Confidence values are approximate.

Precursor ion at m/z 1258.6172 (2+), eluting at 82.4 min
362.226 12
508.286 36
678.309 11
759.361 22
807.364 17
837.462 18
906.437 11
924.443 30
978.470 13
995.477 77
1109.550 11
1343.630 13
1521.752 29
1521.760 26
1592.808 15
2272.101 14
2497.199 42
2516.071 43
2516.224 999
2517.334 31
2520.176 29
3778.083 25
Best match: FVSISDQFAPTDVGSESQIFVSR, low
Precursor neutral mass: 2515.220 Da
Peaks accounted for: 508.286 is y4, 1109.550 is y10, 1521.752 is y14, 1592.808 is y15, 924.443 is b8, 995.477 is b9, 759.361 is b7-18, 906.437 is b8-18, 978.470 is b9-17, 2516.224 is parent

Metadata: Enzyme: trypsin. Acquired on timsTOF Pro.